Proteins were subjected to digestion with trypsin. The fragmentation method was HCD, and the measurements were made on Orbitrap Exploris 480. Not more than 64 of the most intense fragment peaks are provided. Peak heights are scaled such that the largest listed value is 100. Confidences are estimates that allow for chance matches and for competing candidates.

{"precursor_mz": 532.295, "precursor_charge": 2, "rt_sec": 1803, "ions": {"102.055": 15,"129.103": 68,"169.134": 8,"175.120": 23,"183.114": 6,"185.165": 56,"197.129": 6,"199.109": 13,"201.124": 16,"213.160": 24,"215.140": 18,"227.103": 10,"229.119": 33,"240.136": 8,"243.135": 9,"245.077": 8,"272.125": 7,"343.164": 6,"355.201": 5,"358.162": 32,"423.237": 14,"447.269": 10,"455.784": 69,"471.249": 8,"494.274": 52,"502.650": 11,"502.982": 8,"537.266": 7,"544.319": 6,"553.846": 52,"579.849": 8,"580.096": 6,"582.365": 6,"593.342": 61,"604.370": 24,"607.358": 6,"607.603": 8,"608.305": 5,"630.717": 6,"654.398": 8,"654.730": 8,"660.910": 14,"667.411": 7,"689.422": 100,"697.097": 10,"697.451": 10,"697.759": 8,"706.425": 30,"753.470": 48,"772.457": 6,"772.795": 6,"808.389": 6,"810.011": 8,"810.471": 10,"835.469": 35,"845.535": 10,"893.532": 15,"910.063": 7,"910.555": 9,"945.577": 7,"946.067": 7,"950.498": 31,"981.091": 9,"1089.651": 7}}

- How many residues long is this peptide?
  9 residues long.

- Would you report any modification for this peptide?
  None to report.

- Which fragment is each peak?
  175.12 is y1 | 423.24 is y3 | 494.27 is y4 | 593.34 is y5 | 706.43 is y6 | 835.47 is y7 | 950.50 is y8 | 229.12 is b2 | 358.16 is b3 | 471.25 is b4 | 201.12 is a2 | 102.06 is imm. E

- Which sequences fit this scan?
  1. LDELVAFTR - secure

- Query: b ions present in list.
  b2, b3 and b4.

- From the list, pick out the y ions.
  y1, y3, y4, y5, y6, y7 and y8.

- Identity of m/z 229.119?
  m/z 229.119: b2, the first 2 residues (LD), charge 1+.